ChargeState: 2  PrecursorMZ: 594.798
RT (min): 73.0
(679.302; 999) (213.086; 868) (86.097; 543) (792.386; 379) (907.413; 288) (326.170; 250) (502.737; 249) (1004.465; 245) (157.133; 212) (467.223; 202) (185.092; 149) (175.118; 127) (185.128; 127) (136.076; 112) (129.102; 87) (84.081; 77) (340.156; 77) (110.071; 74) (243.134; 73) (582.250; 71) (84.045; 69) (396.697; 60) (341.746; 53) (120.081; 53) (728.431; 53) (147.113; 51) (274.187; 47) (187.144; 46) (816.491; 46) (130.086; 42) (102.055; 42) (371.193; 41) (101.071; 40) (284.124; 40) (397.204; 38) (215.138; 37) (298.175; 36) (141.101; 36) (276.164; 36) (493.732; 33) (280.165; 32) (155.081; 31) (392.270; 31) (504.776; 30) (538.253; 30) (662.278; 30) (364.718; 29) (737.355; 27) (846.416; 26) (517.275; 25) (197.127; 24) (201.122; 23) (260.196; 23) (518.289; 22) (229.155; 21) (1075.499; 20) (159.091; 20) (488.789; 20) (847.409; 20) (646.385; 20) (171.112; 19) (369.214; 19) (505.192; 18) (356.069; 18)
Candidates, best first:
1. IAPDLPDYER	confident
Modified residues: none
Bonds covered: 8 of 9
From protein: DISP complex protein LRCH3 (Lrch3, Q8BVU0)
Organism: Mus musculus
Precursor neutral mass: 1187.581 Da
Assigned peaks:
m/z 679.302: y5
m/z 213.086: int(PD)
m/z 86.097: L/I immonium
m/z 792.386: y6
m/z 907.413: y7
m/z 326.170: int(PDL)
m/z 502.737: y8^2
m/z 1004.465: y8
m/z 157.133: a2
m/z 467.223: y3
m/z 185.092: int(PD-CO)
m/z 175.118: y1
m/z 185.128: b2
m/z 136.076: Y immonium
m/z 340.156: y5^2
m/z 582.250: y4
m/z 84.045: E-H2O immonium
m/z 396.697: y6^2
m/z 102.055: E immonium
m/z 284.124: int(APD)
m/z 397.204: b4
m/z 493.732: y8-H2O^2
m/z 538.253: y9^2
m/z 662.278: y5-NH3
m/z 1075.499: y9
m/z 369.214: a4
m/z 505.192: int(PDYE)

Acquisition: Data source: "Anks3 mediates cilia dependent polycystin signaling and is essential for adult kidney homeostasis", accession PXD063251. The sample originates from Mus musculus. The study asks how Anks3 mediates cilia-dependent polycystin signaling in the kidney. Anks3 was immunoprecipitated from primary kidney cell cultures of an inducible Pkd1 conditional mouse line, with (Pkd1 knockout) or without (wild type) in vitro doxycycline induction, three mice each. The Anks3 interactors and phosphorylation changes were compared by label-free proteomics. Sample conditions: strain: Pkd1 flox/flox; Pax8rtTA; TetOCre; material: primary kidney cell culture; extract: anti-Anks3 immunoprecipitate, 75 kDa gel band. Digested with trypsin. Acquired on Q Exactive Plus.